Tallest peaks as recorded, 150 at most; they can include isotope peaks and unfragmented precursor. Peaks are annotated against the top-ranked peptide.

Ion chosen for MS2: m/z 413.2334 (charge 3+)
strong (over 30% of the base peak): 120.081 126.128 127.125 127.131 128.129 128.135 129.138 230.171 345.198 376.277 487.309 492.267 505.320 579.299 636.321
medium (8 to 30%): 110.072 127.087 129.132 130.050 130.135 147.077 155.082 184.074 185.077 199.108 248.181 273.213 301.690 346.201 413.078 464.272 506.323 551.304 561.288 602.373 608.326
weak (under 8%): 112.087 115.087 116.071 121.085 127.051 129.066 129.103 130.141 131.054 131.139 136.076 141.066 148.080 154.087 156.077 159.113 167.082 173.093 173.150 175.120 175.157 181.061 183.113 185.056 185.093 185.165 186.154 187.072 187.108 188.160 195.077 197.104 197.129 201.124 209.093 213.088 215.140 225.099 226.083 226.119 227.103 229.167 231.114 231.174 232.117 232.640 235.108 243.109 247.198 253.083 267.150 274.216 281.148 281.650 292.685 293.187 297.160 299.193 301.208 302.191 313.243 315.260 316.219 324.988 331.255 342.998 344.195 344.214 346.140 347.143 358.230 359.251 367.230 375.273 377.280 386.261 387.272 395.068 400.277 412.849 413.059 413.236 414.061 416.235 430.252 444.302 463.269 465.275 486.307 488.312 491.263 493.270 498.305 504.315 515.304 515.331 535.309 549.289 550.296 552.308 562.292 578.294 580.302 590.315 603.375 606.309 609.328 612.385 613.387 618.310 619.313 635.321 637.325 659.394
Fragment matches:
m/z 376.277: y1
m/z 505.320: y2
m/z 602.373: y3
m/z 301.690: y3++
m/z 659.394: y4
m/z 345.198: b1
m/z 492.267: b2
m/z 579.299: b3
m/z 636.321: b4
m/z 359.251: y1-NH3
m/z 487.309: y2-H2O
m/z 292.685: y3-H2O++
m/z 561.288: b3-H2O
m/z 618.310: b4-H2O
m/z 464.272: a2
m/z 551.304: a3
m/z 608.326: a4
m/z 413.236: p+++
m/z 127.087: internal-GP-CO
m/z 155.082: internal-GP
m/z 199.108: internal-PE-CO
m/z 209.093: internal-PE-H2O
m/z 227.103: internal-PE
m/z 235.108: internal-FS
m/z 120.081: imm. F
m/z 230.171: whole tag
m/z 126.128: tag reporter
m/z 127.125: tag reporter
m/z 127.131: tag reporter
m/z 128.129: tag reporter
m/z 128.135: tag reporter
m/z 129.132: tag reporter
m/z 129.138: tag reporter
m/z 130.135: tag reporter
m/z 130.141: tag reporter
m/z 131.139: tag reporter
m/z 121.085: imm. F isotope
m/z 231.174: whole tag isotope
m/z 293.187: y3-H2O++ isotope
m/z 302.191: y3++ isotope
m/z 346.201: b1 isotope
m/z 377.280: y1 isotope
m/z 465.275: a2 isotope
m/z 488.312: y2-H2O isotope
m/z 493.270: b2 isotope
m/z 506.323: y2 isotope
m/z 552.308: a3 isotope
m/z 562.292: b3-H2O isotope
m/z 580.302: b3 isotope
m/z 603.375: y3 isotope
m/z 609.328: a4 isotope
m/z 619.313: b4-H2O isotope
m/z 637.325: b4 isotope
What it could be: {"(tmt)-N(deam)FSGPEK(tmt)": "99%"}
Mods: a TMT 6/10/11-plex tag on the N-terminus, deamidation on N1 and a TMT 6/10/11-plex tag on K7
Molecular formula: C50[13C]8H90N10[15N]2O17
Backbone bonds with an ion: 6 of 6
From protein: FAD-dependent oxidoreductase domain-containing protein 2 (Foxred2, Q3USW5)
Position in protein: 492-498
Observed mass: 1236.678 Da
Residues the ladder does not order: none

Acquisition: Organism(s): Mus musculus. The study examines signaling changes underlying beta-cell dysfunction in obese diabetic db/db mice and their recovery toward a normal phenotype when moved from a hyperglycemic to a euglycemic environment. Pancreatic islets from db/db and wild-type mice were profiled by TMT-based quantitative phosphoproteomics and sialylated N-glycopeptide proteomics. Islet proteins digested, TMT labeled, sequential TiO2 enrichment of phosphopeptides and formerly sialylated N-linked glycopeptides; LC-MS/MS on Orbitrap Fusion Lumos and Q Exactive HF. Recorded for this sample: strain: C57BL/6J; material: pancreatic islets.